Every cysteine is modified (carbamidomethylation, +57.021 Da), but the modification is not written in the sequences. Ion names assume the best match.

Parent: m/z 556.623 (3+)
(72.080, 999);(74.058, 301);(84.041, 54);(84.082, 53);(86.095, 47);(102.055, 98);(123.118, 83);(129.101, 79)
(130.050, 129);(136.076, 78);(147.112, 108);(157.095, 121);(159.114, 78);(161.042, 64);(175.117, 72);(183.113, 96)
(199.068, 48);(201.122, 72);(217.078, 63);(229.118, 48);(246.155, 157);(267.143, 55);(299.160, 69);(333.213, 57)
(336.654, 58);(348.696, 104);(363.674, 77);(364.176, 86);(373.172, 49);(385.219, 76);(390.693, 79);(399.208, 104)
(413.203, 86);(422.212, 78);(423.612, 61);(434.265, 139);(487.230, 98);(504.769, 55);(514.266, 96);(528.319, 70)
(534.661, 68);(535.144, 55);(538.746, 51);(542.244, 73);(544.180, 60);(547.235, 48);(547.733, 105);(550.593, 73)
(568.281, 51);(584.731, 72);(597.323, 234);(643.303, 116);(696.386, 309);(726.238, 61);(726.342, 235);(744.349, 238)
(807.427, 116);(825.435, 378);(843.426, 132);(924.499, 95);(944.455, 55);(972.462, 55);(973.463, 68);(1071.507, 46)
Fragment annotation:
m/z 72.080: imm(V)
m/z 74.058: imm(T)
m/z 84.082: imm(K-NH3)
m/z 86.095: imm(L/I)
m/z 102.055: imm(E)
m/z 129.101: y1-H2O
m/z 136.076: imm(Y)
m/z 147.112: y1
m/z 183.113: int. TV-H2O
m/z 201.122: int. TV
m/z 229.118: int. ID
m/z 299.160: y5^2
m/z 333.213: y3
m/z 348.696: y6^2
m/z 363.674: b6-H2O^2
m/z 385.219: b3
m/z 413.203: b7-H2O^2
m/z 422.212: b7^2
m/z 434.265: y4
m/z 504.769: y9-NH3^2
m/z 514.266: b4
m/z 597.323: y5
m/z 643.303: b5
m/z 696.386: y6
m/z 726.342: b6-H2O
m/z 744.349: b6
m/z 807.427: y7-H2O
m/z 825.435: y7
m/z 843.426: b7
m/z 924.499: y8
m/z 972.462: b8
Top hit: RIDEETVEVYTSVK - very strong
PTMs: none | Bond coverage: 10 of 13 | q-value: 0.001 | Protein's organism: Haloferax mediterranei | Observed mass: 1666.847 Da | Termini: one end was not made by the enzyme

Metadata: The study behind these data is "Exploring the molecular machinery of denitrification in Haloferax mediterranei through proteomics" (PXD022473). Sample organism: Haloferax mediterranei ATCC 33500. Experimental condition: strain: R-4 (ATCC 33500); material: membrane fraction (detergent micelles); genotype: wild type; treatment: anaerobic with 50 mM nitrate (denitrifying); time: 6 days anaerobic incubation; medium: 20% salt water with 0.5% yeast extract; extract: Triton X-100 solubilised membrane proteins; method: reversed-phase peptide LC, positive ESI QTOF, Auto MS/MS. Proteins were cut into peptides with trypsin. Fragmentation = CID.